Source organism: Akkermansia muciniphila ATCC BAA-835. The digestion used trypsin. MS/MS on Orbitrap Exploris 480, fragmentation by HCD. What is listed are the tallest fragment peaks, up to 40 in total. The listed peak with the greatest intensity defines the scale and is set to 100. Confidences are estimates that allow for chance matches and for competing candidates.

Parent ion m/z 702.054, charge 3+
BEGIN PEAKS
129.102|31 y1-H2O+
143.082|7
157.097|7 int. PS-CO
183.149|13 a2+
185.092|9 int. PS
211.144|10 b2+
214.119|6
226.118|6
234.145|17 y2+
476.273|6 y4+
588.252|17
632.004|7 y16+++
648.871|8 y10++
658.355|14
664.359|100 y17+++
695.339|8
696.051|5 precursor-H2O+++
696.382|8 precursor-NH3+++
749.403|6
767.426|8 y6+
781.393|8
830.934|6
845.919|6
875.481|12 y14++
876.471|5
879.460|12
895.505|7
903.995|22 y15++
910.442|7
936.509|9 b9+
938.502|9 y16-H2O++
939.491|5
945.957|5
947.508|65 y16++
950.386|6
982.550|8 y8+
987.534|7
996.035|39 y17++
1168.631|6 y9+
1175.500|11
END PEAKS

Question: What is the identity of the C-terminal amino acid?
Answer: That is lysine (K).

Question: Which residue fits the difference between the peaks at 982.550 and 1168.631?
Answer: Measured gap 186.081 versus residue mass 186.079: a match to tryptophan (W).

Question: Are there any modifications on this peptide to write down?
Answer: Nope.

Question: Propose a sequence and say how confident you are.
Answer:
- IPSGPIQDKWSKYKLESK (very strong, 99%)